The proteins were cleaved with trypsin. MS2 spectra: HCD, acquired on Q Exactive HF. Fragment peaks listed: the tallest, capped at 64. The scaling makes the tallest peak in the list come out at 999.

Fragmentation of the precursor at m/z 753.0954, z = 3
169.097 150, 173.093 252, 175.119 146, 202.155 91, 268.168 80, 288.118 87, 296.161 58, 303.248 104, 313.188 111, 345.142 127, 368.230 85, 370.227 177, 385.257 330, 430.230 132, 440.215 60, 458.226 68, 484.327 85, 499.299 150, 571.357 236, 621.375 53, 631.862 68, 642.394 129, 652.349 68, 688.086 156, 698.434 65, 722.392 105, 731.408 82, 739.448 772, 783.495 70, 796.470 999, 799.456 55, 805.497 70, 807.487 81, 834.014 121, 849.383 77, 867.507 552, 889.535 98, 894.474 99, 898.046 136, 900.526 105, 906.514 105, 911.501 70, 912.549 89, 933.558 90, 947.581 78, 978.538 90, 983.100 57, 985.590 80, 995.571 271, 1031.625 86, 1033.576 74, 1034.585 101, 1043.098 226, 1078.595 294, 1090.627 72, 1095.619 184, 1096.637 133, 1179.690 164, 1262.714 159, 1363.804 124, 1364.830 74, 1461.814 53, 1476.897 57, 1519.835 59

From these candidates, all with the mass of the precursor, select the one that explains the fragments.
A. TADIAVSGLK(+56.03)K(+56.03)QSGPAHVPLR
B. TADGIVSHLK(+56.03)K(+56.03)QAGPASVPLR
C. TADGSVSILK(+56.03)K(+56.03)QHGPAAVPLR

The answer is TADGIVSHLK(+56.03)K(+56.03)QAGPASVPLR, option B. Matches (b and y ions) = 9 for A, 27 for B and 9 for C.

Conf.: 0.90
Assigned peaks: {"y1": 175.119, "y3": 385.257, "y4": 484.327, "y5": 571.357, "y6": 642.394, "y7": 739.448, "y7++": 370.227, "y8": 796.470, "y9": 867.507, "y10": 995.571, "y11": 1179.690, "y12": 1363.804, "y13": 1476.897, "y14++": 807.487, "y16++": 900.526, "y18++": 985.590, "y19++": 1043.098, "b2": 173.093, "b3": 288.118, "b4": 345.142, "b5": 458.226, "b9": 894.474, "b10": 1078.595, "b11": 1262.714, "b11++": 631.862, "b13": 1461.814, "b13++": 731.408, "y3-NH3": 368.230, "y6-NH3++": 313.188, "y10-NH3": 978.538, "y19-NH3++": 1034.585, "b5-H2O": 440.215, "b20-NH3++": 1033.576, "a5": 430.230, "int(PA)": 169.097}